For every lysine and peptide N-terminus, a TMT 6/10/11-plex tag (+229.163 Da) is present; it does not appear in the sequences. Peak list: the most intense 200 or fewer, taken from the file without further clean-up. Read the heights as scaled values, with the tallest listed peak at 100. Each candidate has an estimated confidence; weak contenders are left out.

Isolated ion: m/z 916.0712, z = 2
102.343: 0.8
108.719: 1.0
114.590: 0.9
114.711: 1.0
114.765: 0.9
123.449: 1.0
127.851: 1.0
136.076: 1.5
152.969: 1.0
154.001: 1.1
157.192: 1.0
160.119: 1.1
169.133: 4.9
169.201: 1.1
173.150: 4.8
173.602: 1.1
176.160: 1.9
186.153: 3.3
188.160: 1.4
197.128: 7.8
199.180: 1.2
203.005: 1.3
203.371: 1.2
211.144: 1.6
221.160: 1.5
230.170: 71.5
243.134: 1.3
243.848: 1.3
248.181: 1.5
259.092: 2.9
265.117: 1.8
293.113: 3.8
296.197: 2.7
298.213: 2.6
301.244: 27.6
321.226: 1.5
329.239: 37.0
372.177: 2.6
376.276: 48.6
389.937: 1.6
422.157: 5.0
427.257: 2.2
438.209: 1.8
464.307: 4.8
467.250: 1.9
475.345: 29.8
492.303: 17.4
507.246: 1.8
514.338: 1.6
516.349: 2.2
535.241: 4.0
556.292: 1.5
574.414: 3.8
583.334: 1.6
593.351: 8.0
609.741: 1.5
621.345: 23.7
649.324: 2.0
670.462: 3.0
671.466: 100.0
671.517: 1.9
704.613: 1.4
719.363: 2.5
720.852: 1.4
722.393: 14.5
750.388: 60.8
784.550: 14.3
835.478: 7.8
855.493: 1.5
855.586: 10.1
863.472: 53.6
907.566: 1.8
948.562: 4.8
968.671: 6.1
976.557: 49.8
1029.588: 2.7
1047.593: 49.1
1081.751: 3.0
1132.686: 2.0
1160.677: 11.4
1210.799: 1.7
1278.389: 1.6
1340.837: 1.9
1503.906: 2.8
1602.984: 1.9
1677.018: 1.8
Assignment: VYEELLAIPVVK [firm, 99%]
Mass error: +0.3 ppm
Explained intensity: 91%
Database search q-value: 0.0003
Neutral mass: 1830.128 Da
Order not shown by the fragments: none
Peak identities:
376.276	y1
475.345	y2
574.414	y3
671.466	y4
784.550	y5
855.586	y6
968.671	y7
1081.751	y8
1210.799	y9
329.239	b1
492.303	b2
621.345	b3
750.388	b4
863.472	b5
976.557	b6
1047.593	b7
1160.677	b8
1029.588	b7-H2O
301.244	a1
464.307	a2
593.351	a3
722.393	a4
835.478	a5
948.562	a6
1132.686	a8
907.566	precursor-NH3^2+
169.133	int. PV-CO
197.128	int. PV
211.144	int. IP
243.134	int. EL
259.092	int. EE
265.117	int. YE-CO
293.113	int. YE
296.197	int. PVV
298.213	int. LLA
372.177	int. EEL
422.157	int. YEE
427.257	int. ELLA
535.241	int. YEEL
136.076	Imm-Y
230.170	tag ion

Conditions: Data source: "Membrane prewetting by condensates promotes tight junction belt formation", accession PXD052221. The sample analysed here came from Canis lupus familiaris. The digesting enzyme was trypsin. The mass spectrometer was Orbitrap Fusion Lumos.